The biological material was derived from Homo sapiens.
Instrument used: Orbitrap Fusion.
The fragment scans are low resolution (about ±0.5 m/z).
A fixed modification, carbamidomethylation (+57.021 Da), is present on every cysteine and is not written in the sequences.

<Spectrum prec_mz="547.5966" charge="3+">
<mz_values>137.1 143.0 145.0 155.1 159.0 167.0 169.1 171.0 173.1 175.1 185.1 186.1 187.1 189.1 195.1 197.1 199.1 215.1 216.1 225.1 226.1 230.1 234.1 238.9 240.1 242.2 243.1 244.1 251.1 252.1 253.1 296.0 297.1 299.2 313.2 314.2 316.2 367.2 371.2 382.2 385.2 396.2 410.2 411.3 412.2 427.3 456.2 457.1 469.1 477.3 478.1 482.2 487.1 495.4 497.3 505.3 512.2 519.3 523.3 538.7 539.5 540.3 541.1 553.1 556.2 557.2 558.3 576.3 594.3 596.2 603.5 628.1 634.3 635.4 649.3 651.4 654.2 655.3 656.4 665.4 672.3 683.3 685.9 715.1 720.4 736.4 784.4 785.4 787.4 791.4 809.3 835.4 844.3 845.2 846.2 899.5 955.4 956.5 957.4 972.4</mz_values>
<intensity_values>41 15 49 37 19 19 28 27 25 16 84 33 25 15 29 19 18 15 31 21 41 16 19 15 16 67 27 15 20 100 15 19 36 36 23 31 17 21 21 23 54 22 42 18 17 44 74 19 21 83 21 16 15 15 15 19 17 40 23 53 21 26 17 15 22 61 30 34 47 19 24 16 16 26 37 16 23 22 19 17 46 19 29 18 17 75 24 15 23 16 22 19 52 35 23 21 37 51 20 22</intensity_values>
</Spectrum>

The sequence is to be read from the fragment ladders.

The precursor at m/z 547.5966, charge 3+, has a neutral mass of 1639.768 Da.

y ions, from the C-terminus, starting at water plus a proton (19.018):
y ion 185.1: +166.1 = an unread stretch
y ion 314.2: +129.1 = E
y ion 385.2: +71.0 = A
y ion 456.2: +71.0 = A
y ion 557.2: +101.0 = T
y ion 672.3: +115.1 = D
y ion 787.4: +115.1 = D
y ion 844.3: +56.9 = G
y ion 972.4: +128.1 = K/Q
The gap from the last y ion to the whole peptide (MH+) is 668.4, which corresponds to an unread stretch

b ions in order from the N-terminus, measured from a proton (1.007):
b2 242.2: +241.2 = tentatively K/Q + L/I, order unknown
b3 299.2: +57.0 = G
b5 540.3: +241.1 = tentatively K/Q + L/I, order unknown

Given the precursor mass, the b ion at 540.3 and the y ion at 972.4 break bonds that are 129.1 apart: E

Sequence with mass gaps: <gap 241.2>G<gap 241.1>E(K/Q)GDDTAAE<gap 166.1>.

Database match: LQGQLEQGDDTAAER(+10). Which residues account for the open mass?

Gap 241.2 -> LQ (241.143)
Gap 241.1 -> QL (241.143)
Gap 166.1 -> R(+10) (166.109)
The peptide's calculated mass is 1639.768 Da.

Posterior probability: 0.99
Fragment ions:
185.1  y1 +R(+10)
314.2  y2 +E
385.2  y3 +A
456.2  y4 +A
557.2  y5 +T
672.3  y6 +D
787.4  y7 +D
844.3  y8 +G
972.4  y9 +Q
242.2  b2 +LQ
299.2  b3 +G
540.3  b5 +QL
367.2  y3-H2O
654.2  y6-H2O
225.1  b2-NH3
410.2  b4-NH3
523.3  b5-NH3
457.1  y4+i
845.2  y8+i